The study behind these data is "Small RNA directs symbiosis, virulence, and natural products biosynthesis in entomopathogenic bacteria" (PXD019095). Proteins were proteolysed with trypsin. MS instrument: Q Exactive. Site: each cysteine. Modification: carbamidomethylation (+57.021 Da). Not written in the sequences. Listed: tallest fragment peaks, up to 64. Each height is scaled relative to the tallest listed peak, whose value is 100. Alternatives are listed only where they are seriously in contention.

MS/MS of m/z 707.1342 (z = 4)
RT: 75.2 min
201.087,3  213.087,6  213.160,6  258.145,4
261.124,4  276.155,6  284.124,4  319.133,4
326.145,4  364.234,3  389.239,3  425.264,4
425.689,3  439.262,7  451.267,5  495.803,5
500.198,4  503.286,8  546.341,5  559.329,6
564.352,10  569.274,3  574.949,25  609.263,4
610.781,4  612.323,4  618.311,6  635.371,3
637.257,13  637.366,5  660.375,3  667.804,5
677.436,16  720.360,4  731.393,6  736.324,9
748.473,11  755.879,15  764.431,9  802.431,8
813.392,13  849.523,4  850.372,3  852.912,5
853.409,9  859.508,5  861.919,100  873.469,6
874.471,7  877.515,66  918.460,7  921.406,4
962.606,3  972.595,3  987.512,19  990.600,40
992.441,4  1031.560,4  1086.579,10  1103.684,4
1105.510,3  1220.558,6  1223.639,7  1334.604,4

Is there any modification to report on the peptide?
No.

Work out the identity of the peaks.
| m/z | ion |
|---|---|
| 276.16 | y2 +EK |
| 389.24 | y3 +L |
| 503.29 | y4 +N |
| 618.31 | y5 +D |
| 731.39 | y6 +L |
| 802.43 | y7 +A |
| 873.47 | y8 +A |
| 987.51 | y9 +N |
| 1086.58 | y10 +V |
| 1223.64 | y11 +H |
| 612.32 | y11^2 |
| 720.36 | y13^2 +SE |
| 755.88 | y14^2 +A |
| 813.39 | y15^2 +D |
| 861.92 | y16^2 +P |
| 574.95 | y16^3 |
| 918.46 | y17^2 +L |
| 364.23 | b3 +LLH |
| 451.27 | b4 +S |
| 564.35 | b5 +L |
| 677.44 | b6 +I |
| 748.47 | b7 +A |
| 877.52 | b8 +E |
| 439.26 | b8^2 |
| 990.60 | b9 +L |
| 495.80 | b9^2 |
| 1103.68 | b10 +L |
| 258.15 | y2-H2O |
| 852.91 | y16-H2O^2 |
| 853.41 | y16-NH3^2 |
| 546.34 | b5-H2O |
| 859.51 | b8-H2O |
| 972.60 | b9-H2O |
| 849.52 | a8 |
| 962.61 | a9 |
| 201.09 | internal AE |
| 213.09 | internal PD |
| 284.12 | internal PDA |
| 500.20 | internal PDASE |
| 637.26 | internal PDASEH |

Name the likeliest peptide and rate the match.
LLHSLIAELLPDASEHVNAALDNLEK
Confidence in the match: very high, 99%
Apparently also in the isolation window: LVVPNNPVIPYIEGDGIGVDVTPAMLK [z=4] - b2 213.16, y5 559.33, b6 637.37, y6 660.38, y8 874.47